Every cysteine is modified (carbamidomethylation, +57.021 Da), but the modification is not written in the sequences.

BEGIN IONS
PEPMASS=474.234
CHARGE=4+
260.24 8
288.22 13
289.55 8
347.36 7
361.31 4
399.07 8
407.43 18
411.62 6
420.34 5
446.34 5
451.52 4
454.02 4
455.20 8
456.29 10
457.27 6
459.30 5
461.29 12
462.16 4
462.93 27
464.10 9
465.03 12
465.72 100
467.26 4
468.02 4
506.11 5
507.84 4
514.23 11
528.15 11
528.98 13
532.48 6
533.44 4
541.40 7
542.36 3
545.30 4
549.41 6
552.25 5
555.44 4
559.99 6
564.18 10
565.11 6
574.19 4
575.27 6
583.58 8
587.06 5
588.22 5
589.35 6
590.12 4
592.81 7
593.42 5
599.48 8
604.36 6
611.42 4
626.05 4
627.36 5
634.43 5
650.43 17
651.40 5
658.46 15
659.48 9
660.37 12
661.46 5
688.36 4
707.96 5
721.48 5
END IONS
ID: KLHTDDELEWLDHSR [99%]
Elemental formula: C82H124N24O28 | Monoisotopic mass: 1892.9017 Da | Intensity explained: 13% | Bond coverage: 6 of 14 | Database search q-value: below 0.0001
Ions assigned: 407.43 y6 2+, 650.43 y10 2+, 514.23 y4, 528.15 y8 2+, 399.07 y3, 627.36 y5

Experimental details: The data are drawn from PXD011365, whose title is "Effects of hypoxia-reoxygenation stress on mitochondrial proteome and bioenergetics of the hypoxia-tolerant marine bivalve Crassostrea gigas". Taxon: Magallana gigas. Sample conditions: material: gill mitochondria; extract: phosphoprotein-enriched mitochondrial proteins. The digesting enzyme was trypsin. Fragment masses are of low resolution, good to about 0.5 m/z.